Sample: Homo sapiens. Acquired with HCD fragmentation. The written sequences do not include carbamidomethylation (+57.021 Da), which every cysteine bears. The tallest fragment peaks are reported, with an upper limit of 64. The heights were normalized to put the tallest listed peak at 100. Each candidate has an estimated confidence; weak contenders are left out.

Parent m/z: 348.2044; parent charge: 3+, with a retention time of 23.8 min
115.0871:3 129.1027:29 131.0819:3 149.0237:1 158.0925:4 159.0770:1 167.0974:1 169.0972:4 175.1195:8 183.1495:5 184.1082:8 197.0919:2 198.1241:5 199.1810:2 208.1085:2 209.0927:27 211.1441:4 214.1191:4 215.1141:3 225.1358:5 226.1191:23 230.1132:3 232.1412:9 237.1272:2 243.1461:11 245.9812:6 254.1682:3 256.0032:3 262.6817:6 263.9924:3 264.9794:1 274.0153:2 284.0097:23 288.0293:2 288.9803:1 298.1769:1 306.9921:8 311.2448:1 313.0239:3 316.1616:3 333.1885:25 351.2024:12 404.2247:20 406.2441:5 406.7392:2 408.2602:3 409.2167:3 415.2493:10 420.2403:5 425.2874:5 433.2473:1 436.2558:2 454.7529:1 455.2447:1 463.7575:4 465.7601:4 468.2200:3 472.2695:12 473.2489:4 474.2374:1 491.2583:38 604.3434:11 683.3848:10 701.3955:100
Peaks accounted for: 175.1195 is y1, 232.1412 is y2, 333.1885 is y3, 167.0974 is y3++, 404.2247 is y4, 491.2583 is y5, 604.3434 is y6, 701.3955 is y7, 351.2024 is y7++, 415.2493 is y8++, 472.2695 is y9++, 214.1191 is b2, 158.0925 is y1-NH3, 215.1141 is y2-NH3, 316.1616 is y3-NH3, 473.2489 is y5-H2O, 237.1272 is y5-H2O++, 683.3848 is y7-H2O, 406.7392 is y8-NH3++, 463.7575 is y9-NH3++, 197.0919 is b2-NH3, 131.0819 is SA-CO internal, 159.0770 is SA internal, 183.1495 is PL-CO internal, 211.1441 is PL internal, 230.1132 is ATG internal, 243.1461 is NK internal, 298.1769 is PLS internal
ID: VNKPLSATGR - 99%
Elemental formula: C44H79N15O14
Monoisotopic mass: 1041.5931 Da
Explained intensity: 60%
Bond coverage: 9 of 9
Taxon: Homo sapiens
Precursor neutral mass: 1041.591 Da
Order taken from the database: none